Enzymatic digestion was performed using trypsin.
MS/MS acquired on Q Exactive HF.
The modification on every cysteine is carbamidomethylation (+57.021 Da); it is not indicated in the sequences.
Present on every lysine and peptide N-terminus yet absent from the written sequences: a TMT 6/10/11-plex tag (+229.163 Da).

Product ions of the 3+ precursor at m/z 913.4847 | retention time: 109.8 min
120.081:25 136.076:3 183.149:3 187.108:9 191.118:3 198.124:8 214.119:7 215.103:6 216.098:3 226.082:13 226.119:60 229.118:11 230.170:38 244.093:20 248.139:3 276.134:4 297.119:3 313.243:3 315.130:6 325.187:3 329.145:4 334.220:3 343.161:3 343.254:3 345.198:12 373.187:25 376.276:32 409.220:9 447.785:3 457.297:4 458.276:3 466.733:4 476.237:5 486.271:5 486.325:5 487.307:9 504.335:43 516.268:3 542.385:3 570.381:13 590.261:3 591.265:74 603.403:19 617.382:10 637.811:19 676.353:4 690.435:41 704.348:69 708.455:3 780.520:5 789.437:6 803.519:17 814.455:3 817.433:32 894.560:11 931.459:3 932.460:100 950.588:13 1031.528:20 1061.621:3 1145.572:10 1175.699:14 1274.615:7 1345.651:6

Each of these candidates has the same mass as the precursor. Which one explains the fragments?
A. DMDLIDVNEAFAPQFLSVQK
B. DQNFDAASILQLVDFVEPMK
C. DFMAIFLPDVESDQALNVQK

DMDLIDVNEAFAPQFLSVQK, option A. Totals of matched b and y ions: 17 for A, 2 for B and 4 for C.

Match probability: 99%
Peaks accounted for: 120.081 is immonium F, 187.108 is int(SV), 198.124 is int(PQ-CO), 214.119 is int(VN), 215.103 is int(DV), 216.098 is int(NE-CO), 226.082 is int(NE-H2O), 226.119 is int(PQ), 229.118 is int(DL), 230.170 is whole tag, 244.093 is int(NE), 248.139 is int(QF-CO), 276.134 is int(QF), 297.119 is int(NEA-H2O), 315.130 is int(NEA), 329.145 is int(DVN), 343.161 is int(VNE), 345.198 is b1+, 373.187 is int(PQF), 376.276 is y1+, 476.237 is b2+, 486.271 is int(PQFL), 486.325 is y2-H2O+, 487.307 is y2-NH3+, 504.335 is y2+, 591.265 is b3+, 603.403 is y3+, 676.353 is a4+, 690.435 is y4+, 704.348 is b4+, 789.437 is a5+, 803.519 is y5+, 817.433 is b5+, 932.460 is b6+, 950.588 is y6+, 1031.528 is b7+, 1061.621 is y7-NH3+, 1145.572 is b8+, 1175.699 is y8+, 1274.615 is b9+, 1345.651 is b10+